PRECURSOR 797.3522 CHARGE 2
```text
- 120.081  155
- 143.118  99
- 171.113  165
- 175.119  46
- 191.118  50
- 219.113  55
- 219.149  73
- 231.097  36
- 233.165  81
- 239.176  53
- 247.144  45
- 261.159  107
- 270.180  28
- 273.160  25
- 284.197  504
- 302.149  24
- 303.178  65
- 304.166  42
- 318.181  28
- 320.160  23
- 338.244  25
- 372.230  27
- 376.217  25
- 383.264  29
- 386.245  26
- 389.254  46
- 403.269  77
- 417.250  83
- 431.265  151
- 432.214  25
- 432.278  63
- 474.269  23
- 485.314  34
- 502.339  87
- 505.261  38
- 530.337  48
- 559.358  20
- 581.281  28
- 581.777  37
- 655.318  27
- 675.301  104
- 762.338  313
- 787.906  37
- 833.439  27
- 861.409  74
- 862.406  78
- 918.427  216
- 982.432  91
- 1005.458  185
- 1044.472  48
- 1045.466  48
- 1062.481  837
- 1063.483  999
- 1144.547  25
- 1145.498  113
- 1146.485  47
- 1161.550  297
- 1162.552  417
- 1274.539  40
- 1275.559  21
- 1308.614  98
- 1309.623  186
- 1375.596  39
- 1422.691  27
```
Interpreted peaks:
y4 376.217
y5 505.261
y8 833.439
y9 982.432
y10 1145.498
y11 1274.539
y12 1375.596
b2 219.113
b3 320.160
b3-18 302.149
a2 191.118
imm. F 120.081
Match: FATEYC[+45.9877]NTIEGTAK
Probability: 0.90
Competing matches: -
Modified residues: methylthio (MMTS) blocking on C6 | Elemental formula: C68H104N16O24S2 | Calculated mass: 1592.6851 Da | Share of listed intensity explained: 10% | Bond coverage: 7 of 13 | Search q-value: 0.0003 | Taxon: Rattus norvegicus | Measured neutral mass: 1592.690 Da

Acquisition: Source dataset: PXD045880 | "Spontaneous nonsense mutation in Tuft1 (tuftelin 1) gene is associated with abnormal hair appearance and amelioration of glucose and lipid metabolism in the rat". The sample analysed here came from Rattus norvegicus. Conditions of this sample: strain: BXH6 recombinant inbred; material: liver; genotype: wild type. enzyme=trypsin. Peptides were fragmented with HCD and the spectra were recorded on Orbitrap Exploris 480.